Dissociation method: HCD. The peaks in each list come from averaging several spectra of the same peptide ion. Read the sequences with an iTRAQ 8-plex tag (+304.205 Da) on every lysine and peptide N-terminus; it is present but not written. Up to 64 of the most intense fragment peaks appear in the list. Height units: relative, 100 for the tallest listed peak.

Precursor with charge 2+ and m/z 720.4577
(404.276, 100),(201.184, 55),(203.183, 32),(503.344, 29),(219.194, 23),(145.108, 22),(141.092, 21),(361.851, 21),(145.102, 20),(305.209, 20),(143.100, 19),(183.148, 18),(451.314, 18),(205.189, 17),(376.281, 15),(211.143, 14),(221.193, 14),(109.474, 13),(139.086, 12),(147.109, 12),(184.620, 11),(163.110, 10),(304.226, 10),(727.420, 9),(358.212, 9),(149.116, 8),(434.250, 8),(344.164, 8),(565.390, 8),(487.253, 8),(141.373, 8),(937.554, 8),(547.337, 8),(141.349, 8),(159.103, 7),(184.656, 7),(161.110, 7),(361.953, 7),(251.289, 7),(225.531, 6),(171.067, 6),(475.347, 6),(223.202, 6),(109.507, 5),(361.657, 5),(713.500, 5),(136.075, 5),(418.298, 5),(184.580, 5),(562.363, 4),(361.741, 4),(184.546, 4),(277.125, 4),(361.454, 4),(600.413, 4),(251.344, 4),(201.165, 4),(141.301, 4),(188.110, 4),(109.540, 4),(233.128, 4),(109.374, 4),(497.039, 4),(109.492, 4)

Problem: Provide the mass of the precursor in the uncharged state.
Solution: Neutral mass = 2 × (m/z − 1.00728) = 1438.901 Da.

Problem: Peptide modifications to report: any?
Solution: Nope.

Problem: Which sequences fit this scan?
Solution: VVPLFEK
Est. probability: 99%

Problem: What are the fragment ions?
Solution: cleaved tag at 305.209; internal-PLF at 358.212; a1 at 376.281; b1 at 404.276; y1 at 451.314; a2 at 475.347; internal-PLFE at 487.253; b2 at 503.344; y3 at 727.420; y5 at 937.554

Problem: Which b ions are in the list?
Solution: b1 and b2.

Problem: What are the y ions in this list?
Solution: y1, y3 and y5.

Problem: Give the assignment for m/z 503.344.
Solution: It is b2 at m/z 503.344: the first 2 residues (VV), charge 1+.